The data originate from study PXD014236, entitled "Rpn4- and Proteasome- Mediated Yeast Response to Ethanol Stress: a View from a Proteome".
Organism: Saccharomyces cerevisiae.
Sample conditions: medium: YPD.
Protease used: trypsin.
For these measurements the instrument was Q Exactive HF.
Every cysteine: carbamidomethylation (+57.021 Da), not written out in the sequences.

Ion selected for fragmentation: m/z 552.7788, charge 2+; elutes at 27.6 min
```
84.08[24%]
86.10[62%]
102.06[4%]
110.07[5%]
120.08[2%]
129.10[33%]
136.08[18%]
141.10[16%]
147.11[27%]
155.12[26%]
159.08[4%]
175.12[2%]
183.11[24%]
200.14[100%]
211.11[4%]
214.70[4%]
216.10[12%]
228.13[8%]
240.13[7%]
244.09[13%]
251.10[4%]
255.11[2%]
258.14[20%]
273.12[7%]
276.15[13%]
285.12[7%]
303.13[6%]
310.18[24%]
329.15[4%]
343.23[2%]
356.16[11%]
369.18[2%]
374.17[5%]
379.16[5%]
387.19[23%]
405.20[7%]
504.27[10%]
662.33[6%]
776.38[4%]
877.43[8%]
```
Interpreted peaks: 147.11 y(1) +K, 276.15 y(2) +E, 405.20 y(3) +E, 504.27 y(4) +V, 662.33 y(6) +SA, 776.38 y(7) +N, 877.43 y(8) +T, 228.13 b(2) +NI, 129.10 y(1)-18, 258.14 y(2)-18, 387.19 y(3)-18, 211.11 b(2)-17, 200.14 a(2), 159.08 internal SA, 216.10 internal TN, 255.11 internal NSA-18, 273.12 internal NSA, 285.12 internal TNS-18, 303.13 internal TNS, 374.17 internal TNSA, 84.08 immonium K-17, 86.10 immonium L/I, 102.06 immonium E
Best candidate: NITNSAVEEK - very high
Mods: none
Calculated monoisotopic mass: 1103.5459 Da
Error: -2.6 ppm
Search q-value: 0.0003
Protein: Chorismate mutase (ARO7, P32178)
Location: 191-200
Taxon: Saccharomyces cerevisiae
Residues the ladder does not order: N1-I2, S5-A6